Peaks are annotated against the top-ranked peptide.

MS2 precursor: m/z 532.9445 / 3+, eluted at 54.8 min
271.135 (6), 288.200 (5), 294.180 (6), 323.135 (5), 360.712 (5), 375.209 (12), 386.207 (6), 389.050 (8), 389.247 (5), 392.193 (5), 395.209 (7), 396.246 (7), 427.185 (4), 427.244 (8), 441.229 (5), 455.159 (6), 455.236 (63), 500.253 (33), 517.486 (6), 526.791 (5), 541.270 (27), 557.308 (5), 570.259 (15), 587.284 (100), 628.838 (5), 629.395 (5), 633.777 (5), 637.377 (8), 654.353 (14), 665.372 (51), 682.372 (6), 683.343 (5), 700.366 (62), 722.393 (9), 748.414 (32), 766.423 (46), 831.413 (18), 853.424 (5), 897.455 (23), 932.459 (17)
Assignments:
| m/z | ion |
|---|---|
| 386.207 | y(4) |
| 427.244 | a(4) |
| 455.236 | b(4) |
| 500.253 | y(5) |
| 570.259 | y(6)-17 |
| 587.284 | y(6) |
| 637.377 | a(6) |
| 665.372 | b(6) |
| 683.343 | b(13)^2 |
| 700.366 | y(7) |
| 748.414 | b(7)-18 |
| 766.423 | b(7) |
| 831.413 | y(8) |
| 897.455 | b(8) |
| 932.459 | y(9) |
Interpretation: HIGFPITMISNGPGR (0.99)
PTMs: none | Intensity explained: 74% | Bond coverage: 8 of 14 | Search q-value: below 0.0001 | Observed mass: 1595.812 Da

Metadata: Proteolysis: trypsin.